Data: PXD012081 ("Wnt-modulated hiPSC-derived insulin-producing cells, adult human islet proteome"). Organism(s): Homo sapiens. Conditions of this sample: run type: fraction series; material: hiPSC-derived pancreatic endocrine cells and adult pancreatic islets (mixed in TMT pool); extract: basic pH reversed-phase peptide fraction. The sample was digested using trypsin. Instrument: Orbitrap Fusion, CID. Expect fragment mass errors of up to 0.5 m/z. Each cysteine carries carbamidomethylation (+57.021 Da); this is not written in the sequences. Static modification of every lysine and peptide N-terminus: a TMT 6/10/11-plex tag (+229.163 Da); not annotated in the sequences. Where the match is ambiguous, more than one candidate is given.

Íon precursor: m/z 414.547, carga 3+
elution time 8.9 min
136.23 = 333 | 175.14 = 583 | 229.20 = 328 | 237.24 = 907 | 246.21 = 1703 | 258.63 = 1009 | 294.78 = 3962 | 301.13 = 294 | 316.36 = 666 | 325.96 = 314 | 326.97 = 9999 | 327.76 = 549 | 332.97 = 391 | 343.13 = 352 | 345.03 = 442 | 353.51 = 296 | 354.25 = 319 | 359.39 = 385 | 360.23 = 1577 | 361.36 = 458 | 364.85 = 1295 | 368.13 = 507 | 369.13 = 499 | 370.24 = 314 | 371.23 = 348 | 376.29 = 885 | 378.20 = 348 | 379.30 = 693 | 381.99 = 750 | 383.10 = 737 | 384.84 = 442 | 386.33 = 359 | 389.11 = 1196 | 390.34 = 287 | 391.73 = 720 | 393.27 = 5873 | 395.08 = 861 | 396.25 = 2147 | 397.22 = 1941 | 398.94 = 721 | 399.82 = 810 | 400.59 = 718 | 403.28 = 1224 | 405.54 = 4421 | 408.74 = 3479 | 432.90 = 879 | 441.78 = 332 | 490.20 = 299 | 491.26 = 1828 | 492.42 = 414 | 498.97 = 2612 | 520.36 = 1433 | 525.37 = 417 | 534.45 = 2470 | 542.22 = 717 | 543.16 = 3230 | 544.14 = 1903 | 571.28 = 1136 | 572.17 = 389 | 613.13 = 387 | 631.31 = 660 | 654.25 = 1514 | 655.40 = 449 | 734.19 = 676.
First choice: SRDYMNAR
Assignment confidence: 99%
Close rivals: none
Mods: only the fixed ones; Calculated mass: 1240.6185 Da; Explained intensity: 32%; Bonds covered: 5 of 7; Protein: Cleavage stimulation factor subunit 3 (CSTF3, Q12996); Location: 210-217; Observed mass: 1240.619 Da
Ion assignments:
imm Y	136.23
y1	175.14
y2 or y4++	246.21
b3++	294.78
y3	360.23
y3 isotope	361.36
b4++ or y6-H2O++	376.29
precursor-H2O+++	408.74
b5-H2O++	432.90
b5++	441.78
y4	491.26
y4 isotope	492.42
b6++	498.97
b7++	534.45
b3-NH3	571.28
b3-NH3 isotope	572.17
y5	654.25
y5 isotope	655.40